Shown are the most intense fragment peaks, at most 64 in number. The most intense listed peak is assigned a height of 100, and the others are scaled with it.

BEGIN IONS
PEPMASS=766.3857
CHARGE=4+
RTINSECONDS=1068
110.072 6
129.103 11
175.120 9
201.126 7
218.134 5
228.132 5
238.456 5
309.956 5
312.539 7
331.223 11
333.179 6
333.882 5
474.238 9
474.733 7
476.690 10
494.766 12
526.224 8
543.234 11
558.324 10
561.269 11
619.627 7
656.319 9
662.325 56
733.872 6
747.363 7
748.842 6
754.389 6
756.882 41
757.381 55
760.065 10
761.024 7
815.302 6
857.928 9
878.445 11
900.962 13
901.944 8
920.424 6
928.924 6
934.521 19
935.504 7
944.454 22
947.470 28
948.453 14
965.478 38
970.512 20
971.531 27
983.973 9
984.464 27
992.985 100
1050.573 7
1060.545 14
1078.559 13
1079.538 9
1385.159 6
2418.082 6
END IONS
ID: SLAHPASVDSIPSSGNQEDHVSMGTIAARK, probability 60%
Observed mass: 3061.514 Da
Identified fragments: {"992.99": "y19^2+", "662.33": "y19^3+", "965.48": "b10", "947.47": "b10-18", "984.46": "y19-17^2+", "944.45": "y18^2+", "934.52": "y9", "1060.55": "b11-18", "1078.56": "b11", "129.10": "y1-18", "878.45": "b9", "983.97": "y19-18^2+", "474.24": "b10-18^2+", "201.13": "b2", "110.07": "imm. H"}

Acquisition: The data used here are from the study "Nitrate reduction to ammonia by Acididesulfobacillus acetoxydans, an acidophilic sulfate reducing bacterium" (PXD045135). Sampled organism(s): Acididesulfobacillus acetoxydans. The sample: strain: DSM 29876; material: cells; medium: anoxic basal medium with glycerol and yeast extract; time: mid-exponential phase; treatment: nitrate as electron acceptor (20 mM nitrate). The protease here was trypsin. MS2 spectra: HCD, acquired on Orbitrap Exploris 480.